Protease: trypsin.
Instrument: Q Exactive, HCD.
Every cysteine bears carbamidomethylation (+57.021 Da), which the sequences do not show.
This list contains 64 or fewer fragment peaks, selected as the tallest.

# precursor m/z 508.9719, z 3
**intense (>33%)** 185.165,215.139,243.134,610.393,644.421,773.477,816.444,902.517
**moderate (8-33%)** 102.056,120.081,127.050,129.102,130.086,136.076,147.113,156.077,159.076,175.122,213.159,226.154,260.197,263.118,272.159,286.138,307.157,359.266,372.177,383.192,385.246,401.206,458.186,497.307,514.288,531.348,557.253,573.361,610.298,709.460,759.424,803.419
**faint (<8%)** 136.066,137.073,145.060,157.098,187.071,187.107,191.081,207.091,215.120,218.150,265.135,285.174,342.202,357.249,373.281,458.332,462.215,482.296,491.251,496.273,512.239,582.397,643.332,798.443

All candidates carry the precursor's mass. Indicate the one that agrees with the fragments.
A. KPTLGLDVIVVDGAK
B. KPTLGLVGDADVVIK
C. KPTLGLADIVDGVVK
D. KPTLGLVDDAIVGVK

Choose B, KPTLGLVGDADVVIK. Per candidate, the matched b and y ions number 5 for A, 11 for B, 4 for C and 6 for D.

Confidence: 0.99
Fragment matches:
m/z 147.113: y1
m/z 260.197: y2
m/z 359.266: y3
m/z 458.332: y4
m/z 573.361: y5
m/z 759.424: y7
m/z 816.444: y8
m/z 226.154: b2
m/z 497.307: b5
m/z 610.393: b6
m/z 709.460: b7
m/z 129.102: y1-H2O
m/z 130.086: y1-NH3
m/z 798.443: y8-H2O
m/z 582.397: a6
m/z 272.159: int(TLG)
m/z 286.138: int(ADV)
m/z 385.246: int(TLGL)
m/z 482.296: int(PTLGL)
Probably mixed in: IEEISALIK (2+), giving b2 243.134, b3 372.177, y3 373.281, y5 531.348, b6 643.332, y7 773.477, y8 902.517